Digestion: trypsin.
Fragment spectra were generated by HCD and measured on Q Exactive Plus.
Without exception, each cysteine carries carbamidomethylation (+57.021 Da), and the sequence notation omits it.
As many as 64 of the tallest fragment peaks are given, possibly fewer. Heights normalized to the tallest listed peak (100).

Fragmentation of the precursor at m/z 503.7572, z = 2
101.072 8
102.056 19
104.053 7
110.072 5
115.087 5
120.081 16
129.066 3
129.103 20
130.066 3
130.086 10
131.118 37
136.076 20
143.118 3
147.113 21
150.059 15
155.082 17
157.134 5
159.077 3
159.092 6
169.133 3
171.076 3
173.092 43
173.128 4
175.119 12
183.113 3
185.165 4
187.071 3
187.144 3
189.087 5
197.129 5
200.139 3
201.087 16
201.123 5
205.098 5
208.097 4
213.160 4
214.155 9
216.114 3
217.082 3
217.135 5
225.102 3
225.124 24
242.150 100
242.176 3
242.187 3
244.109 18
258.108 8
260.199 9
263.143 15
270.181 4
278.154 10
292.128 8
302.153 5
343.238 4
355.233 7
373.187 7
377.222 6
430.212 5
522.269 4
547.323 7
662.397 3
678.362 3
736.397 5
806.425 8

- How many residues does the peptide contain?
  Residues: 10.

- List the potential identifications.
  AEGAMGLVMK
Match confidence: very strong

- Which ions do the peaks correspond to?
  102.056 (Imm-E), 104.053 (Imm-M), 129.103 (y1-H2O), 130.086 (y1-NH3), 147.113 (y1), 173.092 (a2), 201.087 (b2), 258.108 (b3), 270.181 (GLV internal), 278.154 (y2), 302.153 (MGL internal), 373.187 (AMGL internal), 377.222 (y3), 547.323 (y5), 678.362 (y6), 806.425 (y8)

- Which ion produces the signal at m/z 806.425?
  The annotation at m/z 806.425 is y8, which stands for the last 8 residues (GAMGLVMK), charge 1+.

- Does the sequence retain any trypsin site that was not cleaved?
  The peptide contains none.

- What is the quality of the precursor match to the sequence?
  The expected m/z is 503.7566, making the error +1.1 ppm.

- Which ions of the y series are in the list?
  y1, y2, y3, y5, y6 and y8.